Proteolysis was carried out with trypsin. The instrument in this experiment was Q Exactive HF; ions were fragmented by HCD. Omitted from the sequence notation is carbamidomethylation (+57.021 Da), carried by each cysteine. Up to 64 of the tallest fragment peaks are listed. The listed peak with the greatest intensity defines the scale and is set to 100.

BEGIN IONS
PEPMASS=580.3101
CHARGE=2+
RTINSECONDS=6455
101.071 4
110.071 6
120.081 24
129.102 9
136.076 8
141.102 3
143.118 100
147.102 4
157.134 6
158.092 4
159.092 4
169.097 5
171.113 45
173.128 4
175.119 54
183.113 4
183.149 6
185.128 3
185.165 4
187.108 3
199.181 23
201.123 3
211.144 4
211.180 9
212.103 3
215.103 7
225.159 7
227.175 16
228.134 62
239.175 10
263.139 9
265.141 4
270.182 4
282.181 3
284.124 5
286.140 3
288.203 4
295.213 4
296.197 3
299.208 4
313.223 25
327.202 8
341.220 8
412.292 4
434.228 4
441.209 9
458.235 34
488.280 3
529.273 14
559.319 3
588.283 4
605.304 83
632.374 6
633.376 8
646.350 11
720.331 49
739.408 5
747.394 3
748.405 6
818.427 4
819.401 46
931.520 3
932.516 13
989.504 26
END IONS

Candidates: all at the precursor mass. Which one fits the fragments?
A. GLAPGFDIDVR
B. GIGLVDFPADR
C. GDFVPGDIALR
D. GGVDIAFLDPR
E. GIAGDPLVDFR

Option: B; peptide: GIGLVDFPADR.

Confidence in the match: high, 99%
Assigned peaks: 120.081 imm F, 141.102 internal PA-CO, 143.118 a2, 158.092 y1-NH3, 169.097 internal PA, 171.113 b2, 175.119 y1, 187.108 internal VD-CO, 215.103 internal VD, 228.134 b3, 270.182 internal GLV, 284.124 internal PAD, 313.223 a4, 341.220 b4, 441.209 y4-NH3, 458.235 y4, 588.283 y5-NH3, 605.304 y5, 720.331 y6, 819.401 y7, 989.504 y9